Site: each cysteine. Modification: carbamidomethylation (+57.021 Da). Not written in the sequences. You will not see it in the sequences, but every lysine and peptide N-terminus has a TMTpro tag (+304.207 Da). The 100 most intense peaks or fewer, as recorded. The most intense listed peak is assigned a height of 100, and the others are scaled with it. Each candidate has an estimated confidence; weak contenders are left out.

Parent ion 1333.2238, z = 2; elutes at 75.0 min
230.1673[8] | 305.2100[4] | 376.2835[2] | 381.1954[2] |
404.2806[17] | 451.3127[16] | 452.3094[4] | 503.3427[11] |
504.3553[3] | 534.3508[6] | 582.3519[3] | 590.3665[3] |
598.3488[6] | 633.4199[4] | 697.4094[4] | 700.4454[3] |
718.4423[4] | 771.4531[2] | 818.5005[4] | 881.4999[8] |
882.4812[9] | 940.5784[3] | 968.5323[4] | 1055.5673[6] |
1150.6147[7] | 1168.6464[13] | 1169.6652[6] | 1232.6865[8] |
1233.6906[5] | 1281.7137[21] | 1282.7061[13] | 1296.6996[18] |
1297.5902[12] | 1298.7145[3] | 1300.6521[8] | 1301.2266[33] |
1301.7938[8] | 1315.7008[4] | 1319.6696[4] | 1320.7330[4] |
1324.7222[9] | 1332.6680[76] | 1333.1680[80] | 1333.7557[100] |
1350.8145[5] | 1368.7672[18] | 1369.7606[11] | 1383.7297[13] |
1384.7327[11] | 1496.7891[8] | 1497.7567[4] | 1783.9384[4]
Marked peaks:
451.31  y1+
582.35  y2+
1296.70  y9+
1383.73  y10+
1496.79  y11+
1783.94  y14+
404.28  b1+
503.34  b2+
718.44  b4+
881.50  b5+
968.53  b6+
1055.57  b7+
1168.65  b8+
1281.71  b9+
1368.77  b10+
1232.69  y9-CH4SO+
1150.61  b8-H2O+
376.28  a1+
305.21  tag ion
1233.69  y9-CH4SO+ isotope
1282.71  b9+ isotope
1369.76  b10+ isotope
1384.73  y10+ isotope
Likeliest peptide: VVSQYSSLLSPM[Oxidation]SVNAVMK isolated at M+1
How sure: fairly confident
Not ruled out: none
PTMs: oxidation on M12 | Molecular formula: C105[13C]14H200N24[15N]4O35S2 | Intensity explained: 35% | Bonds covered: 11 of 18 | Order taken from the database: S3-Q4, P11-V17

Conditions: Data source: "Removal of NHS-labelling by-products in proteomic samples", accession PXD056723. Organisms in this study: Homo sapiens and Bos taurus. The sample: strain: Expi293; material: cell line tryptic peptides; treatment: Tris quench. For digestion, trypsin was used. MS/MS on Orbitrap Ascend, fragmentation by HCD.